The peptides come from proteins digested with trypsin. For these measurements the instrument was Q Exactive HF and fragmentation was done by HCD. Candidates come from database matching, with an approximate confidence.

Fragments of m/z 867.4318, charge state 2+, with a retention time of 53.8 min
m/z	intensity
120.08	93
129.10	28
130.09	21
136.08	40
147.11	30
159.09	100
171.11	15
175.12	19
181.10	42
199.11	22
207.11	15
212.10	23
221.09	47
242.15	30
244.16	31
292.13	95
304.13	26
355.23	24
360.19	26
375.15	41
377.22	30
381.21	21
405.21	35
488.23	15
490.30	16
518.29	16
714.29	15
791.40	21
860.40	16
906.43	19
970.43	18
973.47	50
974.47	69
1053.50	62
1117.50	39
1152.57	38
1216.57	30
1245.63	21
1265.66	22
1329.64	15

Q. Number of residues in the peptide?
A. 15 amino acid residues.

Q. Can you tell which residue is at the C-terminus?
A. Arginine (R).

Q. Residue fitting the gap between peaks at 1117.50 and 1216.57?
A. The difference is 99.07, which corresponds to valine (V), residue mass 99.07.

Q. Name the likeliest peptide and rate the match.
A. YGALLVFDEVM(+15.99)TGFR (0.99)

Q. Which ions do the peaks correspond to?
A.
120.08 immonium F
136.08 immonium Y
175.12 y1+
221.09 b2+
242.15 internal GAL
292.13 b3+
355.23 internal GALL
377.22 a4+
405.21 b4+
490.30 a5+
518.29 b5+
791.40 y7-CH4SO+
906.43 y8-CH4SO+
970.43 y8+
1053.50 y9-CH4SO+
1117.50 y9+
1152.57 y10-CH4SO+
1216.57 y10+
1329.64 y11+

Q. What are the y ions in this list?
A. y1, y8, y9, y10 and y11.

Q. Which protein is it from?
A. glutamate-1-semialdehyde 2,1-aminomutase (PCOR1329_LOCUS13405, A0ABN9QQ86, Prorocentrum cordatum), residues 322 to 336; number of other genes with the same peptide: 1.

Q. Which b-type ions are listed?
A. b2, b3, b4 and b5.

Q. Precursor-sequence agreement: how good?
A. Since the calculated m/z is 867.4320, the error works out to -0.2 ppm.